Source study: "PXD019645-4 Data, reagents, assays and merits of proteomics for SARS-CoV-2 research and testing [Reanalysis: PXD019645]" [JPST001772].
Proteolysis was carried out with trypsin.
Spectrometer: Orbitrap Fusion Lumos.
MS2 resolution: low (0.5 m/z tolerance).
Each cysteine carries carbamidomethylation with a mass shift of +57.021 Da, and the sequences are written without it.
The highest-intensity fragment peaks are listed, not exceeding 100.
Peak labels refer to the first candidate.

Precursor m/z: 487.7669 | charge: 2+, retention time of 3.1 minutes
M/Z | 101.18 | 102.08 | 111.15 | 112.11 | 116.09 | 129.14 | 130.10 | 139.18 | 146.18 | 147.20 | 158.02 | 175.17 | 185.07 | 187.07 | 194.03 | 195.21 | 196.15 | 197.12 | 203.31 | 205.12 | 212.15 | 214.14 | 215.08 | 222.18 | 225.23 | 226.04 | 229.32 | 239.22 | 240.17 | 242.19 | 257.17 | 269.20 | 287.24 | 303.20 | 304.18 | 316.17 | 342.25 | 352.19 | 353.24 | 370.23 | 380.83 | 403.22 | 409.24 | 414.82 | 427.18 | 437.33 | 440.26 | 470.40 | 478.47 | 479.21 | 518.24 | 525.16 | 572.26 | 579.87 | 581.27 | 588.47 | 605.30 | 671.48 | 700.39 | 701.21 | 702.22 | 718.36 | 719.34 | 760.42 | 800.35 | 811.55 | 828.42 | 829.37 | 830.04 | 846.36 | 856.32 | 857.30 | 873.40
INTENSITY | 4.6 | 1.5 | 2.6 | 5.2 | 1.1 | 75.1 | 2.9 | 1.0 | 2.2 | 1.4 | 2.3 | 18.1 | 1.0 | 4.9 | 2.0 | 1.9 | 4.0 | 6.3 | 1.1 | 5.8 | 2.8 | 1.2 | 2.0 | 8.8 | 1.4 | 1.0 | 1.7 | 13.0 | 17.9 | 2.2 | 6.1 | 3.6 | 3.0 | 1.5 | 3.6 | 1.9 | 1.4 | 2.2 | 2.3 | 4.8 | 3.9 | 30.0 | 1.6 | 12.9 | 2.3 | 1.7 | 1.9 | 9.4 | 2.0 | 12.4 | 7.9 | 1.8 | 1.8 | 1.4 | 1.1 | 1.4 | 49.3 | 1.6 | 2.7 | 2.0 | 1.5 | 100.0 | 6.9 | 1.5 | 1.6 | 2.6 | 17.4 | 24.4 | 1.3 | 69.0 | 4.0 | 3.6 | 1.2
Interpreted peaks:
- y1, 175.17
- y2, 304.18
- y3, 403.22
- y4, 518.24
- y5, 605.30
- y6, 718.36
- y7, 846.36
- b2, 257.17
- b3, 370.23
- y1-NH3, 158.02
- y6-H2O, 700.39
- y7-H2O, 828.42
- y7-NH3, 829.37
- y7-H2O^2, 414.82
- b2-H2O, 239.22
- b2-NH3, 240.17
- b3-H2O, 352.19
- b3-NH3, 353.24
- a1, 101.18
- y6 13C, 719.34
Putative IDs:
* KQISDVER, probability 0.99
PTMs: none
Matched intensity: 65%
Cleavages seen: 7 of 7
Neutral mass: 973.519 Da
Residues whose order the peaks leave open: none